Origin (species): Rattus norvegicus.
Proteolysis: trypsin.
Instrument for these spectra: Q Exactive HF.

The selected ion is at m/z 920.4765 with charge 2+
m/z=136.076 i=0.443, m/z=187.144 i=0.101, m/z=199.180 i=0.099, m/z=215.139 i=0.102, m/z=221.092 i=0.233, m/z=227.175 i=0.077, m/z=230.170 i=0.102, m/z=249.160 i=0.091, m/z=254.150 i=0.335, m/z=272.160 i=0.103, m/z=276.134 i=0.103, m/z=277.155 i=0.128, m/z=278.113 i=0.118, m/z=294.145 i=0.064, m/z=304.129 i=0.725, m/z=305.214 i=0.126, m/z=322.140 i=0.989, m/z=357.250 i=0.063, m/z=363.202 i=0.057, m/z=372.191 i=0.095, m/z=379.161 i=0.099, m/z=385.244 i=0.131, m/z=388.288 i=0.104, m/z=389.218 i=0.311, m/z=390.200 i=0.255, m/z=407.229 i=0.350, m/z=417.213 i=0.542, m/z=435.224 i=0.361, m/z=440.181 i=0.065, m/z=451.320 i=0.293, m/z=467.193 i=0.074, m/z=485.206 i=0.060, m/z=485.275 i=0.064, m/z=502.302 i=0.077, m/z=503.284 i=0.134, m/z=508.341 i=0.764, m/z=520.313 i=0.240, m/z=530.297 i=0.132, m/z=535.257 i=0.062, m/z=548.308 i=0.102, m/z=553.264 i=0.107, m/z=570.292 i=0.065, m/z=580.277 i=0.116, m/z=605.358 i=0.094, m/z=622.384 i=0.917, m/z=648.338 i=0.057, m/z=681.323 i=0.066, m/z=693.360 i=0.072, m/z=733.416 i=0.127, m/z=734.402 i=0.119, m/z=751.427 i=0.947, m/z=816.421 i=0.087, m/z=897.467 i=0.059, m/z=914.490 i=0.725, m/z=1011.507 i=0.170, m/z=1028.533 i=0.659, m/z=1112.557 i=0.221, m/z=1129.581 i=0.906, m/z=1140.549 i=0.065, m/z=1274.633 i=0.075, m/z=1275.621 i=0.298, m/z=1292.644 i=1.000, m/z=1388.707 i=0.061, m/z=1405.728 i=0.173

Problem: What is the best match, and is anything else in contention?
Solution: YGTLIYTNYENGK(+304.21)
Chance of being right: 99%

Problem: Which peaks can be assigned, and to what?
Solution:
Y immonium 136.076
internal TL-28 187.144
internal LI-28 199.180
internal TL 215.139
b2 221.092
internal LI 227.175
internal IY-28 249.160
internal GTL-18 254.150
internal GTL 272.160
internal IY 277.155
internal NY 278.113
a3 294.145
b3-18 304.129
whole tag 305.214
b3 322.140
internal YTN 379.161
internal GTLI 385.244
a4 407.229
b4-18 417.213
b4 435.224
y1 451.320
y2 508.341
a5 520.313
b5-18 530.297
b5 548.308
y3-17 605.358
y3 622.384
b6-18 693.360
y4-18 733.416
y4-17 734.402
y4 751.427
y5-17 897.467
y5 914.490
y6-17 1011.507
y6 1028.533
y7-17 1112.557
y7 1129.581
y8-18 1274.633
y8-17 1275.621
y8 1292.644
y9-17 1388.707
y9 1405.728

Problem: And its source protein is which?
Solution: Glutathione S-transferase P (Gstp1, P04906), residues 104 to 116.

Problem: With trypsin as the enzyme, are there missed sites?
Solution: No missed sites.